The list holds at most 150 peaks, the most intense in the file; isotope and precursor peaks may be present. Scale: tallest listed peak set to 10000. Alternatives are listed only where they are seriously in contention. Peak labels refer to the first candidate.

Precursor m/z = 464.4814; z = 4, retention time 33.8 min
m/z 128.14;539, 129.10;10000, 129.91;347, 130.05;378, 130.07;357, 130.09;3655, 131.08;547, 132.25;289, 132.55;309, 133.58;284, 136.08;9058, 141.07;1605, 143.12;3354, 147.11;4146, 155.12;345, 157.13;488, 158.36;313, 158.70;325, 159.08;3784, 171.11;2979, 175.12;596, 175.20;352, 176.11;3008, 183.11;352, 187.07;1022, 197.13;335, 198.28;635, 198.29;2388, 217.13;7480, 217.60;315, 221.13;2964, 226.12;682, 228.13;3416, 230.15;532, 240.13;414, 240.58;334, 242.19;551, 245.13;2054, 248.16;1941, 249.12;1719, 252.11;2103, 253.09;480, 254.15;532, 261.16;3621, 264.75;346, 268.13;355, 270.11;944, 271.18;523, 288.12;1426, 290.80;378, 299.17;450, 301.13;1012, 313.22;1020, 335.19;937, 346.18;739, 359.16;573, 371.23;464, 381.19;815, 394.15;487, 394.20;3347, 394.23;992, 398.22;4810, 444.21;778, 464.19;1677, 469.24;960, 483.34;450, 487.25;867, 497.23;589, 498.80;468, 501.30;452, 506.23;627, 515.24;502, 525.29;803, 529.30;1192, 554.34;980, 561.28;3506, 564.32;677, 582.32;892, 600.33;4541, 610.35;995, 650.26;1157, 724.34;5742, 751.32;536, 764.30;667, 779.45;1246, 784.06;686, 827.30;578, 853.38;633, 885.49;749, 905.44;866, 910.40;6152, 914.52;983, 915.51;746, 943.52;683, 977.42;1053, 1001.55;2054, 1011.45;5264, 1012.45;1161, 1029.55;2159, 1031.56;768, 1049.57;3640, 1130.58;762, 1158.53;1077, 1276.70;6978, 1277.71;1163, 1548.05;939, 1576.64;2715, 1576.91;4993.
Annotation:
- y1-H2O, 129.10
- y1-NH3, 130.09
- y2^2, 131.08
- imm Y, 136.08
- y1, 147.11
- b2, 242.19
- y2, 261.16
- int. GTE-H2O, 270.11
- int. GTE, 288.12
- int. PFT, 346.18
- int. GTEA, 359.16
- y3-NH3, 381.19
- y3, 398.22
- int. YYH, 464.19
- y8-H2O^2, 497.23
- a5, 501.30
- y8^2, 506.23
- b5, 529.30
- y4, 561.28
- b6-H2O, 582.32
- b6, 600.33
- y5, 724.34
- y6, 853.38
- y7, 910.40
- y8, 1011.45
- y8+i, 1012.45
- y9, 1158.53
Proposed sequence: LKGTEAPFTGEYYHNK
Probability correct: 99%
PTMs: none | Mass error: +0.9 ppm | Backbone bonds with an ion: 12 of 15 | Species: Schistosoma mansoni | Measured neutral mass: 1853.896 Da | Stretches of unproven order: L1-K2, G3-E5
Probably mixed in: LGGLAVRPQYSTK, 3+, precursor 463.93. Ions: b2 171.11, b3 228.13, y2 248.16, y3 335.19, y9 1049.57, y12 1276.70

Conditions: Species: Schistosoma mansoni. Adult worms perfused from mice at 45 days, fixed in RNAlater, microdissected; sonicated, RapiGest denaturation, reduction/alkylation, trypsin digestion; nano-LC-MS/MS DDA on Q Exactive HF, Orbitrap Fusion (CID/HCD) or Q Exactive (geLC). Experimental condition: material: esophageal fragment; time: adult, 45 days after mouse infection. Protease used: trypsin.